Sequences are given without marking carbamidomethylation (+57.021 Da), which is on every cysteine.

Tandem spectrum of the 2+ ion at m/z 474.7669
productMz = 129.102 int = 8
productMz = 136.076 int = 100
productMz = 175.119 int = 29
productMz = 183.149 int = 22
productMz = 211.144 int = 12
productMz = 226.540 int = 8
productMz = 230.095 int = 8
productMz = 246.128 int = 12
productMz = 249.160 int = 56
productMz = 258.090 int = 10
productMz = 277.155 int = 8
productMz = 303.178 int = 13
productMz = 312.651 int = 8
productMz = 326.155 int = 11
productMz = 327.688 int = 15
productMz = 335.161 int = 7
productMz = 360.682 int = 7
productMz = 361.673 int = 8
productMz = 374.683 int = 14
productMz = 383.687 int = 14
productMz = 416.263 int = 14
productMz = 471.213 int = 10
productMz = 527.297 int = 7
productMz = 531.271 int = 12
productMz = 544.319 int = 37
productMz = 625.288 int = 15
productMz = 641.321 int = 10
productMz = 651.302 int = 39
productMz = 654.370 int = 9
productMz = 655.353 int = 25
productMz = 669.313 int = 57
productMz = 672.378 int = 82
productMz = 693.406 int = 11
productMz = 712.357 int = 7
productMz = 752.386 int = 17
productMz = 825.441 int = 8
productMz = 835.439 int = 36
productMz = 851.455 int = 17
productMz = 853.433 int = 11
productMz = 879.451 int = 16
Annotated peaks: y1 (175.12) | y2 (303.18) | y3 (416.26) | y4 (544.32) | y5 (672.38) | y6 (835.44) | b2 (277.16) | y4-17 (527.30) | y5-17 (655.35) | a2 (249.16) | Y immonium (136.08)
Best candidate: LYQQLQR (prob. 0.99)
Modifications: none
Formula: C42H69N13O12
Calculated mass: 947.5189 Da
Precursor mass error: +0.4 ppm
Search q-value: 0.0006
Organism: Fervidobacterium changbaicum
Stretches of unproven order: none

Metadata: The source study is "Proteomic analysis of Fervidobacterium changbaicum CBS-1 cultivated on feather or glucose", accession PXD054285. The sample was taken from Fervidobacterium changbaicum. Experimental condition: strain: CBS-1; genome: CP026721. Digest: trypsin. Instrument used: Orbitrap Exploris 480.